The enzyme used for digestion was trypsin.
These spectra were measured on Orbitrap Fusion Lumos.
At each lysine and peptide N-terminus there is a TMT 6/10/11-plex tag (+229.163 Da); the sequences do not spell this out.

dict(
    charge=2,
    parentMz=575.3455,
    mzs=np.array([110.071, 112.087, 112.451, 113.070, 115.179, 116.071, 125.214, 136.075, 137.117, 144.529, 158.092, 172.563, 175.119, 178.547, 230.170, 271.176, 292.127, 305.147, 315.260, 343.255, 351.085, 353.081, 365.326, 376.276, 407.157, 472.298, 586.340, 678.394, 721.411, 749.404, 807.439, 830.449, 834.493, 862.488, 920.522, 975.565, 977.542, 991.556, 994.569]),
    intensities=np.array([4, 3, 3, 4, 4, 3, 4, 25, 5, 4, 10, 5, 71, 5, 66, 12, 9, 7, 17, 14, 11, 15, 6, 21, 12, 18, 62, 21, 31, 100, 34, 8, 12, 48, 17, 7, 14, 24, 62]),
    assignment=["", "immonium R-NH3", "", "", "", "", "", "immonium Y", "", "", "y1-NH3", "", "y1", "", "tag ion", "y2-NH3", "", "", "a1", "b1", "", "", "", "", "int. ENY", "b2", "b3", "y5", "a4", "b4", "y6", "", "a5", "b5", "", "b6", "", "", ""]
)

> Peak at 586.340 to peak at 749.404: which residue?
Subtraction gives 163.064, which matches the residue mass of tyrosine (Y) (163.063).

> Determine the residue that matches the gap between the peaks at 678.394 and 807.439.
A residue mass of 129.043, that of glutamate (E), matches the observed gap of 129.045.

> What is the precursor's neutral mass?
1148.676 Da, i.e. (m/z − 1.00728) × 2.

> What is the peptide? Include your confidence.
#1 IENYLLR - 0.95